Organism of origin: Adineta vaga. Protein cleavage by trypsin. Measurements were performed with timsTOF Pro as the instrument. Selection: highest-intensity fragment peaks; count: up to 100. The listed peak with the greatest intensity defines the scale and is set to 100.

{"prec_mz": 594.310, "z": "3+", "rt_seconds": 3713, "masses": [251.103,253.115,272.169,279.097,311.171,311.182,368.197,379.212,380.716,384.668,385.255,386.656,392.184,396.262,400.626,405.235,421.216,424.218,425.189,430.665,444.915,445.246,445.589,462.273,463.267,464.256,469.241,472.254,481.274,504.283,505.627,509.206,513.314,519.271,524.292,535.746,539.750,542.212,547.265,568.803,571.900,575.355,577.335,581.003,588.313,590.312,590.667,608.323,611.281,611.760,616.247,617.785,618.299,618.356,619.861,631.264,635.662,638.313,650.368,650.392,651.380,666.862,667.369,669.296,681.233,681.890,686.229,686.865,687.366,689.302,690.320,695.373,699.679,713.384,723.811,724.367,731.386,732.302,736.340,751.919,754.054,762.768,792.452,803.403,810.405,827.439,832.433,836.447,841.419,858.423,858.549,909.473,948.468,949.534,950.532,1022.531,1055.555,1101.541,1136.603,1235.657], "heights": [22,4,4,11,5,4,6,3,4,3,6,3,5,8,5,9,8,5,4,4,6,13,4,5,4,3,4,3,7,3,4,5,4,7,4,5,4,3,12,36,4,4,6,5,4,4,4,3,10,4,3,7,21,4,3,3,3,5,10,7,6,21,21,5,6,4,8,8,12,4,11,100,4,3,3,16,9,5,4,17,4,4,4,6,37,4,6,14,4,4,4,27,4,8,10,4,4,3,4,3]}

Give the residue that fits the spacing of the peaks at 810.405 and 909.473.
A gap of 99.068 fits valine (V), residue mass 99.068.

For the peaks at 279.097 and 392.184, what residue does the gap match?
The spacing of 113.087 matches leucine or isoleucine (L/I), whose residue mass is 113.084.

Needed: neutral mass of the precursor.
That works out to 1779.908 Da: (m/z − 1.00728) × 3.

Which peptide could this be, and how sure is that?
  DYIGPVNLVC(+57.02)HQIPR (0.99)

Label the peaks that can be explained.
272.169: y2, 385.255: y3, 513.314: y4, 650.368: y5, 810.405: y6, 909.473: y7, 1136.603: y9, 568.803: y9^2, 1235.657: y10, 666.862: y11^2, 695.373: y12^2, 751.919: y13^2, 279.097: b2, 392.184: b3, 686.865: y12-NH3^2, 690.320: b12-NH3^2, 251.103: a2, 588.313: p-H2O^3, 311.171: int. PVN, 667.369: y11^2 iso1, 687.366: y12-NH3^2 iso1

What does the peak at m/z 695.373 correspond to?
m/z 695.373 is y12^2: the last 12 residues (GPVNLVCHQIPR), charge 2+.

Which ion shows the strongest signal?
For m/z 695.373, the assignment is y12^2: the last 12 residues (GPVNLVCHQIPR), charge 2+.

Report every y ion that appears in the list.
y2, y3, y4, y5, y6, y7, y9, y10, y11, y12 and y13.

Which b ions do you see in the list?
b2 and b3.